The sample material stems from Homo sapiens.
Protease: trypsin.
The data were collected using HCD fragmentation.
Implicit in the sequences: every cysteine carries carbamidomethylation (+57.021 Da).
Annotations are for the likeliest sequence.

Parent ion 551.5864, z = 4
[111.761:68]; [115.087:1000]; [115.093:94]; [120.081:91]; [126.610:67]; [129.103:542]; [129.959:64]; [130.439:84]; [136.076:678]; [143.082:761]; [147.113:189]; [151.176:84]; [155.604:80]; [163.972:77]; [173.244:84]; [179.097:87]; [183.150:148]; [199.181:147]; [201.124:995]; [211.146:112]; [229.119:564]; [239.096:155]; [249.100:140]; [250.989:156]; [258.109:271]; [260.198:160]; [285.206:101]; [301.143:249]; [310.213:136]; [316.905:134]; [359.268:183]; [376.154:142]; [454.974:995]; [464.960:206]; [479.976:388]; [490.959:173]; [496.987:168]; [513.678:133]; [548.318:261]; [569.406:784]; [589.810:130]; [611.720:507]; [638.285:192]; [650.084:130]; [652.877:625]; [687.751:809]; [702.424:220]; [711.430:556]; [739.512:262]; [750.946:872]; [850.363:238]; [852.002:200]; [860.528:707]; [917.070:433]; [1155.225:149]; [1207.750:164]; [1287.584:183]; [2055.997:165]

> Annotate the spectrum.
mz,ion
147.113,y1 +K
260.198,y2 +L
359.268,y3 +V
569.406,y5 +PI
285.206,y5(2+)
739.512,y7 +AV
860.528,y16(2+)
917.070,y17(2+) +I
611.720,y17(3+)
687.751,y19(3+) +DI
711.430,y20(3+) +A
143.082,b2 +AA
258.109,b3 +D
129.103,y1-18
852.002,y16-17(2+)
115.087,a2
310.213,int. VPI

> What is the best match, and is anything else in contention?
AADIIDGLRKNPSIAVPIVLK (confidence 99%)

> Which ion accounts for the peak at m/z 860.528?
The signal at m/z 860.528 is annotated y16(2+): the last 16 residues (DGLRKNPSIAVPIVLK), charge 2+.

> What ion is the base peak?
The ion observed at m/z 115.087 is a2. It represents the first 2 residues (AA), charge 1+, minus CO.